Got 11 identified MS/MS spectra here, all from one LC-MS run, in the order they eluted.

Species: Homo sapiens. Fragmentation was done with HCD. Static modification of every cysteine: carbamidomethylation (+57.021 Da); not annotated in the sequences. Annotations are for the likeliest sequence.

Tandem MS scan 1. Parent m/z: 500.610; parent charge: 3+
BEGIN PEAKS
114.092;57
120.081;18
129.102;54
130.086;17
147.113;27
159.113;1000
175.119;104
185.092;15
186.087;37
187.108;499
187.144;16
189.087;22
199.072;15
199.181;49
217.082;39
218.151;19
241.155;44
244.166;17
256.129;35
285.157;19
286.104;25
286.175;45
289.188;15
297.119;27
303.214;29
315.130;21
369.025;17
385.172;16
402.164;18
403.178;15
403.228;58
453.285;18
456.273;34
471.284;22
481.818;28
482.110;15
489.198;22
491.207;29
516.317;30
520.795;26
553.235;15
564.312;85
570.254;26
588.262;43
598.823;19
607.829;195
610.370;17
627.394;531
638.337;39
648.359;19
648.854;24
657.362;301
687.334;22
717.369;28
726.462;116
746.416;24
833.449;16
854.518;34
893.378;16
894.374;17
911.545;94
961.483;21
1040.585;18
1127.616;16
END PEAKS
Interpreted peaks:
y1	175.12
y2	303.21
y5	627.39
y6	726.46
y7	854.52
y8	911.55
y8(2+)	456.27
y9	1040.59
y9(2+)	520.80
y10	1127.62
y10(2+)	564.31
y11(2+)	607.83
y12(2+)	657.36
b2	187.11
b3	286.18
y5-NH3	610.37
y11-H2O(2+)	598.82
y12-H2O(2+)	648.36
y12-NH3(2+)	648.85
a2	159.11
internal GQ	186.09
internal SE-CO	189.09
internal SE-H2O	199.07
internal SE	217.08
internal GQV	285.16
internal EGQ-H2O	297.12
internal EGQ	315.13
internal SEGQ	402.16
internal PNLK	453.29
Peptide candidates:
1. SVVSSEGQVPNLKR (confidence 99%)
Modified residues: none
Elemental formula: C63H110N20O22
Share of listed intensity explained: 79%
Stretches of unproven order: S1-V2, P10-L12

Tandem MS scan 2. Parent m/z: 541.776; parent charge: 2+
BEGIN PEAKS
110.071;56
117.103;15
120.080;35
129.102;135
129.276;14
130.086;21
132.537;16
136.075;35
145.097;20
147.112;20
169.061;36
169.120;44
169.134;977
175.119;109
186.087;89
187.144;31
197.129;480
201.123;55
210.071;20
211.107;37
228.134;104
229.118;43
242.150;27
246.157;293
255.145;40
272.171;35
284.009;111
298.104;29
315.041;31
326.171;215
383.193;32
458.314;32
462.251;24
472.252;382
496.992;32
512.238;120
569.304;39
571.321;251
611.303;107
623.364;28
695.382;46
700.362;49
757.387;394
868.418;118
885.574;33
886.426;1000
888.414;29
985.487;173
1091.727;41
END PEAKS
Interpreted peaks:
y1	175.12
y2	246.16
y4	472.25
y5	571.32
y6	700.36
y7	757.39
y8	886.43
y9	985.49
b2	197.13
b3	326.17
b4	383.19
b5	512.24
b6	611.30
y8-H2O	868.42
a2	169.13
internal VE-CO	201.12
internal VE-H2O	211.11
internal VE	229.12
Peptide candidates:
1. PVEGEVPEAR (confidence 99%)
Modified residues: none
Elemental formula: C46H75N13O17
Share of listed intensity explained: 79%
Stretches of unproven order: P7-E8

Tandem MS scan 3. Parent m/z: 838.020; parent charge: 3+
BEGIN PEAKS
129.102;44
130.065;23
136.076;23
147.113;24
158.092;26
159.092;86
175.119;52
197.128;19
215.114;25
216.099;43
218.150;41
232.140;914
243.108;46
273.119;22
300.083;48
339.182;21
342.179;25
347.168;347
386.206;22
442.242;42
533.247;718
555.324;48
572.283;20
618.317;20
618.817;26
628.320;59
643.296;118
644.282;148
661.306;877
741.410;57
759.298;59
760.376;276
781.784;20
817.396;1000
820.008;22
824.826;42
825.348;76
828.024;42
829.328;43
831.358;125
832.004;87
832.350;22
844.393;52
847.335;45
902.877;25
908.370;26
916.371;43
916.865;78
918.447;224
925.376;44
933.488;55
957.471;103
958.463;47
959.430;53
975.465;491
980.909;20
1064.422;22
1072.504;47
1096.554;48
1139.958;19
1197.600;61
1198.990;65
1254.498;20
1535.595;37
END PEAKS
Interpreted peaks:
y1	175.12
y2	232.14
y3	347.17
y4	533.25
y5	661.31
y6	760.38
y7	817.40
y8	918.45
y9	975.47
y1-NH3	158.09
y2-NH3	215.11
y5-H2O	643.30
y5-NH3	644.28
precursor-NH3(3+)	832.35
internal SQ	216.10
internal GSQ	273.12
internal GSQI	386.21
W immonium	159.09
Peptide candidates:
1. (ac)-CDSEWKGSQIGSCGTGVQWDGR (confidence 90%)
Modified residues: acetylation on the N-terminus
Elemental formula: C103H154N32O38S2
Share of listed intensity explained: 73%
Stretches of unproven order: C1-C13

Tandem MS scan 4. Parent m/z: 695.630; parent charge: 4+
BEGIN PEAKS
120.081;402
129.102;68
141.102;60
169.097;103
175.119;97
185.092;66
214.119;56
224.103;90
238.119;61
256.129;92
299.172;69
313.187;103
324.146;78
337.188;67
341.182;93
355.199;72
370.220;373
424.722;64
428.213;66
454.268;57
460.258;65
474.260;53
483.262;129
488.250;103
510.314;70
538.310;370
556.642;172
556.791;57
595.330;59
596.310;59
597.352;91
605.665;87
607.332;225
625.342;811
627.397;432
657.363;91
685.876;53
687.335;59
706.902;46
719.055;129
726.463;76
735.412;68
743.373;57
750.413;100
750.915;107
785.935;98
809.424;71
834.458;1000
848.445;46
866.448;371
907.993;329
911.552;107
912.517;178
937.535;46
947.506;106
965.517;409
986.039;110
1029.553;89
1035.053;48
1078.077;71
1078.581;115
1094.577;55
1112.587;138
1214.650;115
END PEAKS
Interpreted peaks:
y1	175.12
y5	627.40
y6	726.46
y11	1214.65
y12(2+)	657.36
y13(2+)	706.90
y14(2+)	750.41
y15(2+)	785.94
y16(2+)	834.46
y16(3+)	556.64
y17(2+)	907.99
y17(3+)	605.67
y19(2+)	986.04
y20(2+)	1029.55
y21(2+)	1078.08
y21(3+)	719.06
b3	370.22
b5	538.31
b6	625.34
b8	809.42
b9	866.45
b10	965.52
b10(2+)	483.26
b11	1112.59
b11(2+)	556.79
b2-NH3(2+)	120.08
b6-H2O	607.33
b9-H2O	848.45
b9-H2O(2+)	424.72
b10-H2O	947.51
b10-H2O(2+)	474.26
b11-H2O	1094.58
a5	510.31
internal PA-CO	141.10
internal PA	169.10
internal SP	185.09
internal VN	214.12
internal PAS-H2O	238.12
internal PAS	256.13
internal PSGV	341.18
internal PASV	355.20
internal PASVV	454.27
internal PSGVF	488.25
y14(2+) 13C	750.92
y21(2+) 13C	1078.58
Peptide candidates:
1. RVNPASPSGVFPASVVSSEGQVPNLKR (confidence 99%)
Modified residues: none
Elemental formula: C121H199N37O38
Share of listed intensity explained: 84%
Stretches of unproven order: R1-N3, P4-A5, S17-Q21, P23-K26

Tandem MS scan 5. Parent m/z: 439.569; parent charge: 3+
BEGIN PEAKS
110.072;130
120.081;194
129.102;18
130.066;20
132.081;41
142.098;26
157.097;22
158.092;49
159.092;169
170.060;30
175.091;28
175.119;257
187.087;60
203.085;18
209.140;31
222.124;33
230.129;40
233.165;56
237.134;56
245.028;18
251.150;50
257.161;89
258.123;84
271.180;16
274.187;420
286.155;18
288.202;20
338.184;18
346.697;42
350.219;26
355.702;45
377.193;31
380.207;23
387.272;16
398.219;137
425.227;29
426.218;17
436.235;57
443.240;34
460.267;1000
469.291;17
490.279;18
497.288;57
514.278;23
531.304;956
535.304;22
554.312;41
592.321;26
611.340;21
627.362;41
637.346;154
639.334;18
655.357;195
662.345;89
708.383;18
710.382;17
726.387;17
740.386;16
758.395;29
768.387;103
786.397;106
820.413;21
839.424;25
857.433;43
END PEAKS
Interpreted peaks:
y1	175.12
y2	274.19
y3	460.27
y4	531.30
y5	662.35
y7	820.41
b3	398.22
b4	497.29
b5	554.31
b6	655.36
b7	786.40
b8	857.43
y1-NH3	158.09
y2-NH3	257.16
y3-NH3	443.24
y3-NH3(2+)	222.12
y4-NH3	514.28
b3-H2O	380.21
b6-H2O	637.35
b7-H2O	768.39
b8-H2O	839.42
a2	233.17
a4	469.29
a6	627.36
internal VG-CO	129.10
internal VG	157.10
internal MA-CO	175.09
internal MA	203.09
internal HV-CO	209.14
internal AW-CO	230.13
internal HV	237.13
internal LH	251.15
internal AW	258.12
internal WV	286.16
internal LHV	350.22
H immonium	110.07
F immonium	120.08
W immonium	159.09
Peptide candidates:
1. FLHVGTMAWVR (confidence 99%)
Modified residues: none
Elemental formula: C62H93N17O13S
Share of listed intensity explained: 88%
Stretches of unproven order: F1-H3

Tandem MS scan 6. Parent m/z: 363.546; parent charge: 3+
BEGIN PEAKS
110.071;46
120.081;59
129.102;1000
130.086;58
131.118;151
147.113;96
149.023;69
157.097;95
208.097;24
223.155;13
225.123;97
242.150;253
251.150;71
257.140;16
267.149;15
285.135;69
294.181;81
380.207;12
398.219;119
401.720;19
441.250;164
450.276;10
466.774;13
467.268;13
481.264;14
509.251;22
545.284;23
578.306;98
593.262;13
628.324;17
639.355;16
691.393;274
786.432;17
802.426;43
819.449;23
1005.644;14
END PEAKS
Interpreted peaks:
y1	147.11
y2	294.18
y3	441.25
y4	578.31
y5	691.39
y6	819.45
y7(2+)	466.77
b2	157.10
y1-NH3	130.09
y6-NH3	802.43
y6-NH3(2+)	401.72
a2	129.10
internal LH-CO	223.16
internal LQ	242.15
internal LH	251.15
internal HF-CO	257.14
internal HF	285.14
internal LHF	398.22
internal LHFF	545.28
H immonium	110.07
F immonium	120.08
Peptide candidates:
1. GVLQLHFFK (confidence 99%)
Modified residues: none
Elemental formula: C54H81N13O11
Share of listed intensity explained: 84%
Stretches of unproven order: G1-V2

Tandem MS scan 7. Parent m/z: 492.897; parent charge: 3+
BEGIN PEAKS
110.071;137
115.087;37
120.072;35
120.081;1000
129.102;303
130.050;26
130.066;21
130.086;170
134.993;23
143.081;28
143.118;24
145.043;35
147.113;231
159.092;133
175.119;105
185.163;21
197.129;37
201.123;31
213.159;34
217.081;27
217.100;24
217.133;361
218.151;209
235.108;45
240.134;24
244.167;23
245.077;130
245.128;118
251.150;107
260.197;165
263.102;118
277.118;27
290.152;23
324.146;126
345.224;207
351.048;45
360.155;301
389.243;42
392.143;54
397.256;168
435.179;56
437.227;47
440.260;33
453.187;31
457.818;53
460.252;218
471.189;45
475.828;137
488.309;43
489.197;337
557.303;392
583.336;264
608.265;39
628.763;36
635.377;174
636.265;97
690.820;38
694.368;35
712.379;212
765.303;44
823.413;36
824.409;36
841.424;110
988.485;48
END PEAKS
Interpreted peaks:
y1	147.11
y2	260.20
y3	397.26
y4	583.34
y5	712.38
y6	841.42
y7	988.49
b2	245.13
b3	360.16
b4	489.20
b5	636.27
b6	765.30
y1-H2O	129.10
y1-NH3	130.09
y5-H2O	694.37
y6-H2O	823.41
y9-NH3(2+)	608.27
b4-H2O	471.19
a2	217.13
internal DE-CO	217.08
internal FD-CO	235.11
internal DE	245.08
internal HL	251.15
internal FD	263.10
internal EF	277.12
internal WH	324.15
internal FDE	392.14
internal EWH-H2O	435.18
internal WHL	437.23
internal EWH	453.19
H immonium	110.07
F immonium	120.08
W immonium	159.09
y6-H2O 13C	824.41
Peptide candidates:
1. PFDEFEEWHLK (confidence 99%)
Modified residues: none
Elemental formula: C71H93N15O20
Share of listed intensity explained: 70%
Stretches of unproven order: P1-F2

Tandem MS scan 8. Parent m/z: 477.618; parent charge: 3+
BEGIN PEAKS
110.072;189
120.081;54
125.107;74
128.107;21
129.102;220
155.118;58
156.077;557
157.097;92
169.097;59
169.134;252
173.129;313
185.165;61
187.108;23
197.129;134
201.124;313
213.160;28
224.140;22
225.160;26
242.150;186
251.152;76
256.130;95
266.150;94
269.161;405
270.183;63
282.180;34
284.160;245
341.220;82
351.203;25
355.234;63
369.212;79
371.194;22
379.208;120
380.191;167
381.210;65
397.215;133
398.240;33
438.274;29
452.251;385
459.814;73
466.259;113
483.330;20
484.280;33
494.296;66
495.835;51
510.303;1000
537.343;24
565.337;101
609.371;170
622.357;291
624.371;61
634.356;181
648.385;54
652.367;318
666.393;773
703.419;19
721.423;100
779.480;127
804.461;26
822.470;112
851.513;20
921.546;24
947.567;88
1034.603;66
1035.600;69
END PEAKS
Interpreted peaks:
y1	156.08
y2	269.16
y3	397.22
y4	510.30
y5	609.37
y6	666.39
y7	779.48
y9	947.57
y10	1034.60
b2	201.12
b5	484.28
b7	652.37
b9	822.47
b10	921.55
y2-H2O	251.15
y3-H2O	379.21
y3-NH3	380.19
b7-H2O	634.36
b9-H2O	804.46
a2	173.13
a3	270.18
a7	624.37
internal GV-CO	129.10
internal GV	157.10
internal PA	169.10
internal PV-CO	169.13
internal VL-CO	185.17
internal VS	187.11
internal PV	197.13
internal VL	213.16
internal LQ	242.15
internal SPA	256.13
internal SPV-H2O	266.15
internal PAL	282.18
internal SPV	284.16
internal VLQ	341.22
internal LQL	355.23
internal SPAL	369.21
internal SPVS	371.19
internal GVLQ	398.24
internal PALGV	438.27
internal PVSPA	452.25
internal PVSPAL	565.34
H immonium	110.07
y10 13C	1035.60
Peptide candidates:
1. LSPVSPALGVLQLH (confidence 99%)
Modified residues: none
Elemental formula: C66H111N17O18
Share of listed intensity explained: 87%
Stretches of unproven order: L1-S2, P3-V4, P6-A7

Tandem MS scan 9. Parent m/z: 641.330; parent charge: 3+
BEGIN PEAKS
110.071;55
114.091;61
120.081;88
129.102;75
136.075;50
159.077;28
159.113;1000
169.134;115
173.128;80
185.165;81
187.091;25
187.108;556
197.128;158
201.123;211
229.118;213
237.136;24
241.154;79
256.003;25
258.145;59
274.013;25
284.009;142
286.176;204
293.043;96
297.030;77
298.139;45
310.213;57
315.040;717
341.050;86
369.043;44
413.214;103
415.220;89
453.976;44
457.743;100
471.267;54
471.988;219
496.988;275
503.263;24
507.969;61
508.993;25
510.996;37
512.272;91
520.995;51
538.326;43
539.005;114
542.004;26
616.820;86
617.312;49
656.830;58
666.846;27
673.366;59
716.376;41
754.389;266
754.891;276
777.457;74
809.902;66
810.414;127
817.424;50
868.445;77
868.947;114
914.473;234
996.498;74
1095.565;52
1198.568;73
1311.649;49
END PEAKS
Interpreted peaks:
y4	413.21
y6	673.37
y8	996.50
y10	1198.57
y11	1311.65
y13(2+)	754.39
y15(2+)	868.45
b2	187.11
b3	286.18
b4	415.22
b5	512.27
y2-H2O	159.08
y3-H2O	258.15
y14-H2O(2+)	809.90
a2	159.11
internal PVL	310.21
H immonium	110.07
F immonium	120.08
y13(2+) 13C	754.89
y15(2+) 13C	868.95
Peptide candidates:
1. SVVEPVLSDWHFLHVGT (confidence 99%)
Modified residues: none
Elemental formula: C90H132N22O25
Share of listed intensity explained: 44%
Stretches of unproven order: S1-V2, S8-D9, W10-H11, F12-L13, H14-T17

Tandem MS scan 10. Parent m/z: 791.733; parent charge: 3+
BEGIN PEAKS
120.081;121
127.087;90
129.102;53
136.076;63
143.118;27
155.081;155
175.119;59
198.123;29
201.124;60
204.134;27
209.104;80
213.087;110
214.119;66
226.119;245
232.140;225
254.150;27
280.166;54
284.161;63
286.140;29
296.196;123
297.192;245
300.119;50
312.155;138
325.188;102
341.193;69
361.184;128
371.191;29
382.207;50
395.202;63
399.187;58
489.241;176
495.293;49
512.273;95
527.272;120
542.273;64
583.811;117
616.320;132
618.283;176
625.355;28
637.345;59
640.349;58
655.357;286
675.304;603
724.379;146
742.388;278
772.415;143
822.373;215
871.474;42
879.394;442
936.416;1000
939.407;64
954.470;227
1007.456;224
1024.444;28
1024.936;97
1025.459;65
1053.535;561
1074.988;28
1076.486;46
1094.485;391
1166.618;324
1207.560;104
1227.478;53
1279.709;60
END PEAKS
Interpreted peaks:
y1	175.12
y2	232.14
y3	361.18
y4	489.24
y5	618.28
y6	675.30
y7	822.37
y8	879.39
y9	936.42
y10	1007.46
y11	1094.49
y12	1207.56
b2	209.10
b4	395.20
b5	542.27
b6	655.36
b7	742.39
b9	954.47
b10	1053.54
b10(2+)	527.27
b11	1166.62
b11(2+)	583.81
b12	1279.71
b12(2+)	640.35
y11-H2O	1076.49
b6-H2O	637.35
b7-H2O	724.38
internal LS	201.12
internal PD	213.09
internal SPD	300.12
internal PDV	312.16
internal SPDV	399.19
internal PDVILS	625.36
F immonium	120.08
Peptide candidates:
1. HASVFLSPDVILSAGGFGEQEGR (confidence 99%)
Modified residues: none
Elemental formula: C105H161N29O34
Share of listed intensity explained: 74%
Stretches of unproven order: H1-A2, S3-V4, P8-D9

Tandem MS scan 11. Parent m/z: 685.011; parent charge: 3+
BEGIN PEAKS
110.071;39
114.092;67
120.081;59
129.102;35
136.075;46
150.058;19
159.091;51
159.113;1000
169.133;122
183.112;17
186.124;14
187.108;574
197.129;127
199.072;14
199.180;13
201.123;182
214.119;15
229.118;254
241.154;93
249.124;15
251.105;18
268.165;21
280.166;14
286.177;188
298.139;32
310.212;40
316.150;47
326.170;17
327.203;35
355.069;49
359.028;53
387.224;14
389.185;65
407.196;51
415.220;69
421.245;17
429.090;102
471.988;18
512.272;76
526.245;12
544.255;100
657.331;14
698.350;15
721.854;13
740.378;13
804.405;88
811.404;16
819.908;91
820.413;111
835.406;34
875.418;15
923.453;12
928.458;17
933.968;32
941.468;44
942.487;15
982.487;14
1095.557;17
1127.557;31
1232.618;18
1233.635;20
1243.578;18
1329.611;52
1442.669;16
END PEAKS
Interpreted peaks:
y1	150.06
y2	251.11
y4	407.20
y5	544.26
y6	657.33
y7	804.41
y8	941.47
y9	1127.56
y11	1329.61
y12	1442.67
y12(2+)	721.85
y14(2+)	819.91
y16(2+)	933.97
b2	187.11
b3	286.18
b4	415.22
b5	512.27
y4-H2O	389.19
y5-H2O	526.25
y8-H2O	923.45
y15-H2O(2+)	875.42
b3-H2O	268.17
a2	159.11
a4	387.22
internal PV-CO	169.13
internal LS-H2O	183.11
internal PV	197.13
internal LS	201.12
internal VE	229.12
internal LSD-H2O	298.14
internal PVL	310.21
internal LSD	316.15
internal VEP	326.17
internal PVLSDW	698.35
H immonium	110.07
F immonium	120.08
W immonium	159.09
y14(2+) 13C	820.41
Peptide candidates:
1. SVVEPVLSDWHFLHVGTM (confidence 99%)
Modified residues: none
Elemental formula: C95H141N23O26S
Share of listed intensity explained: 83%
Stretches of unproven order: S1-V2, S8-D9, V15-G16